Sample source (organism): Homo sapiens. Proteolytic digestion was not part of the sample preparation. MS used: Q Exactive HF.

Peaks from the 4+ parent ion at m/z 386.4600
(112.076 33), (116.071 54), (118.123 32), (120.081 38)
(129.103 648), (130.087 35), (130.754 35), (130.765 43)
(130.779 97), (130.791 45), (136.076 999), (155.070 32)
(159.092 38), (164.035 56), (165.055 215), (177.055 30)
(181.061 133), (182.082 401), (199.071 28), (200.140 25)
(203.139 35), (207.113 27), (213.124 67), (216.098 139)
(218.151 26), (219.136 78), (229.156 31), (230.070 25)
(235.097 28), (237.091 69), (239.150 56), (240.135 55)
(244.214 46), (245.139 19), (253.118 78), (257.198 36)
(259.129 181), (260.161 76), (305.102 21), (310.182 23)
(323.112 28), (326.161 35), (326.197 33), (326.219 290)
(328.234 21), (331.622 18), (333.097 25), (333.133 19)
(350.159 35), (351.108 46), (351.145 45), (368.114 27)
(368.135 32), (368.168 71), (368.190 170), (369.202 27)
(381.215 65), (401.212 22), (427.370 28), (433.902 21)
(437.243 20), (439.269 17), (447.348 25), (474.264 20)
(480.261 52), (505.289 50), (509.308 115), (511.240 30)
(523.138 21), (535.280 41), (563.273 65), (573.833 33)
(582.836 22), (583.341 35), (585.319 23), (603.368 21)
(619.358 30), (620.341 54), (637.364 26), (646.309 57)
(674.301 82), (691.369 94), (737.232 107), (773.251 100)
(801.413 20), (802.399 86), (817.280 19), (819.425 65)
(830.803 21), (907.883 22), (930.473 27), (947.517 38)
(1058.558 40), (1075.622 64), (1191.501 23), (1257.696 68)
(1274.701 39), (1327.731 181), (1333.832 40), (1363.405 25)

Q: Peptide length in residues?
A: It has 12 residues.

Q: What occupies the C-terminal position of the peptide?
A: Residue: tyrosine (Y).

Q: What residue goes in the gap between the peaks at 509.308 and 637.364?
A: The residue mass of glutamine (Q) is 128.059, which matches the gap of 128.056.

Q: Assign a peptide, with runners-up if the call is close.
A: SQWRGYKQKKAY [0.99]

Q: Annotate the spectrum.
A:
| m/z | ion |
|---|---|
| 136.076 | immonium Y |
| 159.092 | immonium W |
| 182.082 | y1 |
| 199.071 | b2-NH3 |
| 213.124 | y5 3+ |
| 216.098 | b2 |
| 253.118 | y2 |
| 310.182 | y7 3+ |
| 328.234 | int KKA |
| 381.215 | y3 |
| 505.289 | int RGYK |
| 509.308 | y4 |
| 563.273 | int WRGY |
| 620.341 | y5-NH3 |
| 637.364 | y5 |
| 1327.731 | y10 |

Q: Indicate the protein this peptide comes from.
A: Ras GTPase-activating-like protein IQGAP1 (IQGAP1, P46940), residues 784 to 795.